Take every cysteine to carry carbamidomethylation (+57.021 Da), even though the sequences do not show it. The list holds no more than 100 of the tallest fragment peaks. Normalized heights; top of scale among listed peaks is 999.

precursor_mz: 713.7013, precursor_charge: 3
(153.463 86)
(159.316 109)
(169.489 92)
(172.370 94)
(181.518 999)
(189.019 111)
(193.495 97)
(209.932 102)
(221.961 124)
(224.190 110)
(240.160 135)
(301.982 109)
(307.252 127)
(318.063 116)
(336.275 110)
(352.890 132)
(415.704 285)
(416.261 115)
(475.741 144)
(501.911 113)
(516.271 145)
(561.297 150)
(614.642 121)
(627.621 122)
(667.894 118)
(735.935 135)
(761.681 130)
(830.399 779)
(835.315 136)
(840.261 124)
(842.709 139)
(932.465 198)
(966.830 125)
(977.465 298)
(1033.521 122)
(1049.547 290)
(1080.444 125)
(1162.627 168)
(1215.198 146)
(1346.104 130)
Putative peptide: VRELSMFSVLFPGDASLDR (prob. 0.90)
Mods: none; Mass error: -0.4 ppm; Explained intensity: 35%; From protein: GMP synthase [glutamine-hydrolyzing] (CHLRE_02g092900v5, Q84UB2); Organism: Chlamydomonas reinhardtii; Precursor neutral mass: 2138.082 Da; Order taken from the database: V1-S8, P12-D14, A15-R19
Labelled peaks:
415.70	y8^2
475.74	b8^2
516.27	b9-H2O^2
561.30	y5
830.40	y8
932.47	b8-H2O
977.47	y9
1049.55	b9
1162.63	b10

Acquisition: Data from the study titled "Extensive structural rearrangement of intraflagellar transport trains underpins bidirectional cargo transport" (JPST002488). organism=Chlamydomonas reinhardtii. Sample conditions: strain: CC-4422 (dhc1b-3, mt+); genotype: dhc1b-3 temperature-sensitive dynein-2 heavy chain mutant; material: cilia; treatment: 34 °C for 10 hours, in situ DSSO cross-linking; medium: Tris-acetate-phosphate (TAP); extract: DSSO cross-linked peptides, size exclusion chromatography fraction; fraction: SEC C4. The protease here was trypsin. Measurements were performed with Orbitrap Eclipse as the instrument.